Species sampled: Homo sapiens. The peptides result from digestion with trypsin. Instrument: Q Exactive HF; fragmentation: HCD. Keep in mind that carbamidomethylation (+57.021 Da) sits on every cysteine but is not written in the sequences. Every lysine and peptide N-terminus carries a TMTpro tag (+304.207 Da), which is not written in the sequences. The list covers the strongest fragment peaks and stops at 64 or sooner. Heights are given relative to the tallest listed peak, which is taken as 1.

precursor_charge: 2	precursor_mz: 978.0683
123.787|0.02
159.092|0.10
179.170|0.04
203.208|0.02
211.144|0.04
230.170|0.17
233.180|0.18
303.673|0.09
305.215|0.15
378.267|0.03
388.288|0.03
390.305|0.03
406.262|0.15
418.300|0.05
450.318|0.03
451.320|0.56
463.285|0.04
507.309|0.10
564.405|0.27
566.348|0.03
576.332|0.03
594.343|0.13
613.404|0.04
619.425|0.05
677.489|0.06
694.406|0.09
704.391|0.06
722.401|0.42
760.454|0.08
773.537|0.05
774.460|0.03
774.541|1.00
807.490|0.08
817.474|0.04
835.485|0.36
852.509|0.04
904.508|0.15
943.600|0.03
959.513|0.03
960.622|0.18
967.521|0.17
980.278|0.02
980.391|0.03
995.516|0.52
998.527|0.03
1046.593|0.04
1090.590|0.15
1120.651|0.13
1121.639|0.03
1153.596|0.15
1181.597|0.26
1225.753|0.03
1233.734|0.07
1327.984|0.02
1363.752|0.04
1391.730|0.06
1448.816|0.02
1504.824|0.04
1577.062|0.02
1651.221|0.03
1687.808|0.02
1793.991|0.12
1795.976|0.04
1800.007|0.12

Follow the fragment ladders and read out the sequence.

Precursor m/z = 978.0683, charge = 2+, neutral mass = 1954.122 Da.

The y ladder begins at 19.018 (water plus a proton) and is read from the C-terminus:
y1 451.320: +432.302 = K(+304.21)
y2 564.405: +113.085 = L/I
y3 677.489: +113.084 = L/I
y4 774.541: +97.052 = P
y5 960.622: +186.081 = W
y6 1120.651: +160.029 = C(+57.02)
y7 1233.734: +113.083 = L/I
y9 1448.816: +215.082 = possibly N + T, or Q + S
From: last y ion; to: whole peptide (MH+); difference: 506.31 = tentatively T + T, after taking off the terminal +304.21

Series: b; read from: N-terminus; start: a proton (1.007):
b1 406.262: +405.255 = T with the terminal +304.21
b2 507.309: +101.047 = T
b3 594.343: +87.034 = S
b4 722.401: +128.058 = Q
b5 835.485: +113.084 = L/I
b6 995.516: +160.031 = C(+57.02)
b7 1181.597: +186.081 = W
b9 1391.730: +210.133 = possibly L/I + P
b10 1504.824: +113.094 = L/I
How far from the last b ion to MH+ minus water? 432.29 = K(+304.21)

The peptide that matches is TTSQLCWPLLK, with a calculated mass of 1954.121 Da. Telling L from I takes more than these masses.

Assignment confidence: 99%
Matched peaks: 774.541 [y4] | 451.320 [y1] | 995.516 [b6] | 722.401 [b4] | 835.485 [b5] | 564.405 [y2] | 1181.597 [b7] | 960.622 [y5] | 967.521 [a6] | 406.262 [b1] | 1153.596 [a7] | 305.215 [whole tag] | 1120.651 [y6] | 594.343 [b3] | 507.309 [b2] | 159.092 [immonium W] | 694.406 [a4] | 807.490 [a5] | 1233.734 [y7] | 677.489 [y3] | 1391.730 [b9] | 704.391 [b4-H2O] | 211.144 [internal PL] | 1504.824 [b10] | 817.474 [b5-H2O] | 576.332 [b3-H2O] | 378.267 [a1] | 943.600 [y5-NH3] | 566.348 [a3] | 1448.816 [y9]